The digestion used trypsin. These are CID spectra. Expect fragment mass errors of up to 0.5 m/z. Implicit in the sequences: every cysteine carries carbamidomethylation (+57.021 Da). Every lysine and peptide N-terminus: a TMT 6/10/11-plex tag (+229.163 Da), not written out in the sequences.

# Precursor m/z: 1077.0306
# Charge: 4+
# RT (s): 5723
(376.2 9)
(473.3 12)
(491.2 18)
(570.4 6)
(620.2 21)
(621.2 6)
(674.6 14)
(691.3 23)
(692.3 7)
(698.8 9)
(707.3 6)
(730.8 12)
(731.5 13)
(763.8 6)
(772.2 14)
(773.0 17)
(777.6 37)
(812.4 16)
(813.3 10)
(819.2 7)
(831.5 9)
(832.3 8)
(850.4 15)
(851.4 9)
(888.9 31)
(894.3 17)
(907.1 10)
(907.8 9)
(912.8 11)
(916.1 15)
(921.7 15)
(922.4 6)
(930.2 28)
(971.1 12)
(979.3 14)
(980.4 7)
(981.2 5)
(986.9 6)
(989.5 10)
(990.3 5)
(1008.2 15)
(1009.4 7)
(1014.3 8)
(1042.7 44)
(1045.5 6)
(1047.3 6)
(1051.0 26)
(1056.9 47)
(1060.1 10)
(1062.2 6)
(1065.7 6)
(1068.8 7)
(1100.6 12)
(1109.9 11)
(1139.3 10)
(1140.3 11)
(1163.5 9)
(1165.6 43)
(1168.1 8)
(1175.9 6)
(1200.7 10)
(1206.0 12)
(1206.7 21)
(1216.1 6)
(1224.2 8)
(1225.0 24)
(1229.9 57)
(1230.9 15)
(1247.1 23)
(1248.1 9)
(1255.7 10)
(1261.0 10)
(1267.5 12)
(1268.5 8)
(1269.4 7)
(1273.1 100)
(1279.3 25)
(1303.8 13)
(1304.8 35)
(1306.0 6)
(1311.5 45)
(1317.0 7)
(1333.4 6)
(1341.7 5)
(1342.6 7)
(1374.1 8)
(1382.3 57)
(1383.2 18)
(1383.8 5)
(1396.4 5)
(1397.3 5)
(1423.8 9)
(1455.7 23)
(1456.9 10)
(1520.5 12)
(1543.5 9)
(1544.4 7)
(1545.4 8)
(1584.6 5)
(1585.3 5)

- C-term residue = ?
  Lysine [K].

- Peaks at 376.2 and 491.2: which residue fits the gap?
  Taking the difference yields 115.0, in agreement with aspartate (D), residue mass 115.0.

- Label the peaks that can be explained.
  y1 (376.2), y2 (491.2), y3 (620.2), y4 (691.3), y5 (819.2), y6 (979.3), y7 (1139.3), y7(2+) (570.4), y9 (1396.4), y9(2+) (698.8), y10 (1543.5), y12(2+) (850.4), y16(2+) (1225.0), y18(2+) (1341.7), b9(2+) (674.6), b10(2+) (730.8), b11(2+) (812.4), b16(3+) (831.5), b17(2+) (1303.8), b19(3+) (921.7), y2-H2O (473.3), b18(3+) or y18-H2O(3+) (888.9), y3 M+1 (621.2), y4 M+1 (692.3), y6 M+1 (980.4), y9 M+1 (1397.3), y10 M+1 (1544.4)

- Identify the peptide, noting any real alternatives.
  HPYFYAPELLYYANKYNGVFQECCQAEDK
Confidence: 0.99

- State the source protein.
  Albumin (ALB, P02769, Bos taurus), residues 169 to 197.

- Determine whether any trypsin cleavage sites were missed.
  Yes: after K15 (1 in all).